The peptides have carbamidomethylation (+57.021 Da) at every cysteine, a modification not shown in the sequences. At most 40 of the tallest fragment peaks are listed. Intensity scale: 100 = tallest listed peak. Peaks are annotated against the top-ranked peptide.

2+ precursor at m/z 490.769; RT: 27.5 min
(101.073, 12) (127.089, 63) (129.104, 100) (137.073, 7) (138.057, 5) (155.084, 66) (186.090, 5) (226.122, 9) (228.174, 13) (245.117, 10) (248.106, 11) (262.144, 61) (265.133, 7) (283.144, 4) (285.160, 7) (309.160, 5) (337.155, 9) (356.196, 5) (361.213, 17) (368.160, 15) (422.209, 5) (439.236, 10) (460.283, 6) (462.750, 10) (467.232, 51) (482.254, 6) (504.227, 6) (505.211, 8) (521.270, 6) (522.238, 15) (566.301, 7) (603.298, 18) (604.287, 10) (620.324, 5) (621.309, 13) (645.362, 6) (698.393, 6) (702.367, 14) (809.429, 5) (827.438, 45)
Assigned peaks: none
Call: unidentified

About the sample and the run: Protein cleavage by trypsin. Instrument: Q Exactive HF-X (fragmentation by HCD).